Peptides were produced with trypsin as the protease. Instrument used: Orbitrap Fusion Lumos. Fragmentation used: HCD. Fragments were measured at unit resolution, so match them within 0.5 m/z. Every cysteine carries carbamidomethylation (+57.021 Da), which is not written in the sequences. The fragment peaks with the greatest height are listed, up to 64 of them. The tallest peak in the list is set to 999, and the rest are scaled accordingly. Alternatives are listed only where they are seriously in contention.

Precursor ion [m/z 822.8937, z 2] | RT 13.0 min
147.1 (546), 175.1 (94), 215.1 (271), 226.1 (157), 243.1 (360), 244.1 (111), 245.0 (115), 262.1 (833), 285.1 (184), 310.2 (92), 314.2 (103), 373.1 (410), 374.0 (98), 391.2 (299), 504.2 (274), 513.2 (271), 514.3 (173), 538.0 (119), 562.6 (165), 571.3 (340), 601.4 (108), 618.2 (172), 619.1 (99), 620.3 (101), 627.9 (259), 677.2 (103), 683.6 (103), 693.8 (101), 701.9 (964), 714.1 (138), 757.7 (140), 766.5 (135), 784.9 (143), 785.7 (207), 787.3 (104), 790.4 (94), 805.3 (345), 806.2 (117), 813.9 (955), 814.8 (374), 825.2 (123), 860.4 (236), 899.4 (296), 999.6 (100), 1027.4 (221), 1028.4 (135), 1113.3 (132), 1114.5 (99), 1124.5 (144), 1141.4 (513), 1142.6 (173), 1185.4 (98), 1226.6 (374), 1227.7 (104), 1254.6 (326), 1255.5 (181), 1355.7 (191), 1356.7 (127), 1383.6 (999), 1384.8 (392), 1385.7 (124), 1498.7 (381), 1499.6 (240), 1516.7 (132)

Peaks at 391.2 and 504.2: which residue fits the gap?
The two peaks differ by 113.0; this matches leucine or isoleucine (L/I), residue mass 113.1.

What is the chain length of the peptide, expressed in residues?
14 amino acid residues.

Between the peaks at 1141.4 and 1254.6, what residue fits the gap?
The residue matching the gap of 113.2 is leucine or isoleucine (L/I), residue mass 113.1.

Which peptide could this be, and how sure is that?
* LEAAERDNQNLEDK (0.99)

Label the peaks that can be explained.
y1 = 147.1 | a2 = 215.1 | b2-NH3 = 226.1 | b2 = 243.1 | y2-NH3 = 245.0 | y2 = 262.1 | b3 = 314.2 | y3-H2O = 373.1 | y3-H2O isotope = 374.0 | y3 = 391.2 | y4 = 504.2 | b10++ = 571.3 | y5 = 618.2 | b11++ = 627.9 | y12++ = 701.9 | y13++ = 766.5 | precursor-H2O++ = 813.9 | y7 = 860.4 | b8 = 899.4 | b9 = 1027.4 | b9 isotope = 1028.4 | b10-NH3 = 1124.5 | b10 = 1141.4 | b10 isotope = 1142.6 | b11 = 1254.6 | b11 isotope = 1255.5 | b12 = 1383.6 | b12 isotope = 1384.8 | b13 = 1498.7 | b13 isotope = 1499.6

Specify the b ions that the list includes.
b2, b3, b8, b9, b10, b11, b12 and b13.

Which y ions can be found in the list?
y1, y2, y3, y4, y5, y7, y12 and y13.